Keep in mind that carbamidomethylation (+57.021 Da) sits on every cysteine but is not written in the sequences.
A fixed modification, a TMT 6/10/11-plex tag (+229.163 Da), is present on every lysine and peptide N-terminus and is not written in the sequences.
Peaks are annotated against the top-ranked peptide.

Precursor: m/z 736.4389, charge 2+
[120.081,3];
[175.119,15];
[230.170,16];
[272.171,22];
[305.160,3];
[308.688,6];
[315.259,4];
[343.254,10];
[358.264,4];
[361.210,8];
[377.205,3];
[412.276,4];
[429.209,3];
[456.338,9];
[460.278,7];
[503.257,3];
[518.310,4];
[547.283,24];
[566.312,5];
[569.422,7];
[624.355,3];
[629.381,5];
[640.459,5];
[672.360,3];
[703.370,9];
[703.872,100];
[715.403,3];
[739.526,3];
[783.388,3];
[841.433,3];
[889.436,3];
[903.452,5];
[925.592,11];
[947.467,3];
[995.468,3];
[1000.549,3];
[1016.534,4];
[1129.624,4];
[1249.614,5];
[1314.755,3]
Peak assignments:
mz,ion
547.283,y5
230.170,intact tag
175.119,y1
925.592,b7
343.254,b1
456.338,b2
569.422,b3
903.452,y9
640.459,b4
315.259,a1
1129.624,y11
1016.534,y10
739.526,b5
429.209,y4-NH3
Interpretation: LLIAVADTPSSR (prob. 99%)
PTMs: only the fixed ones
Elemental formula: C62[13C]4H115N16[15N]O20
Calculated monoisotopic mass: 1470.8609 Da
Intensity explained: 35%
Bonds covered: 7 of 11
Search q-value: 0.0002
Measured neutral mass: 1470.863 Da
Order not fixed by the main ion series: A6-D7, T8-S11

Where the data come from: Sample source (organism): Oceanidesulfovibrio marinus. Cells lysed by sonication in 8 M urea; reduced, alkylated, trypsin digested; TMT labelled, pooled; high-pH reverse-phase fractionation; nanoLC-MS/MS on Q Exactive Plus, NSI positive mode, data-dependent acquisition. Experimental condition: run type: fraction series; strain: CS1; material: cells. The sample was digested using trypsin. The peptide ions were fragmented by HCD; the mass spectrometer was Q Exactive Plus.